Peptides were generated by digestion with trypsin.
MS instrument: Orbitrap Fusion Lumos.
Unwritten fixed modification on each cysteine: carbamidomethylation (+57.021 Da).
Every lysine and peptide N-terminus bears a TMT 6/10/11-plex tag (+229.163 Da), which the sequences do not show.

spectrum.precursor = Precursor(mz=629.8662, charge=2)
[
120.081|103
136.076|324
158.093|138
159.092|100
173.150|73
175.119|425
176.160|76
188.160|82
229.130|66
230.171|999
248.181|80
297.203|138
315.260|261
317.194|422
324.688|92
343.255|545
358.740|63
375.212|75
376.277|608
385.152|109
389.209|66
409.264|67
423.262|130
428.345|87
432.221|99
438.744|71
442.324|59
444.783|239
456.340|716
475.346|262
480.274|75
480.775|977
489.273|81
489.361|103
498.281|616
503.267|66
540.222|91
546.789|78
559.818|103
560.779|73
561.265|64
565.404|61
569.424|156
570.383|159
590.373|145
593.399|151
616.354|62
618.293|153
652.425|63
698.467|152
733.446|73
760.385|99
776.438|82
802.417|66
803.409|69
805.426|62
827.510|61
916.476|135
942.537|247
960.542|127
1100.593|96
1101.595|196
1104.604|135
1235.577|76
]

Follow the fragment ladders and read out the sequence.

The precursor appears at m/z 629.8662 with charge 2+; its neutral mass is 1257.718 Da.

Take water plus a proton (19.018) as the start and read the y series from the C-terminus:
y1 175.119: +156.101 = R
y3 317.194: +142.075 = perhaps A + A
y4 432.221: +115.027 = D
y5 561.265: +129.044 = E
y? 916.476: +355.211 = a gap (residues unknown)
MH+ exceeds the last y ion by 342.25, corresponding to L/I with the terminal +229.16

The b-ion series, read from the N-terminus, with a start of 1.007 (one proton):
b1 343.255: +342.248 = L/I with the terminal +229.16
b2 456.340: +113.085 = L/I
b3 569.424: +113.084 = L/I
b4 698.467: +129.043 = E
b5 827.510: +129.043 = E
b6 942.537: +115.027 = D
From: last b ion; to: whole peptide (MH+ - H2O); difference: 298.18 = a gap (residues unknown)

These singly charged ions give only part of the sequence: LLLEED[gap 142.075]R. L stands for leucine or isoleucine, which have the same mass.

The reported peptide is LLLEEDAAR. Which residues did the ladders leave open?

AA accounts for the 142.075 gap (calc. 142.074).
The peptide's calculated mass is 1257.713 Da.

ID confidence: high
Peak identities: 158.093 -> y1-NH3 | 175.119 -> y1 | 229.130 -> y2-NH3 | 230.171 -> whole tag | 315.260 -> a1 | 317.194 -> y3 | 343.255 -> b1 | 428.345 -> a2 | 432.221 -> y4 | 456.340 -> b2 | 561.265 -> y5 | 569.424 -> b3 | 698.467 -> b4 | 827.510 -> b5 | 916.476 -> y8 | 942.537 -> b6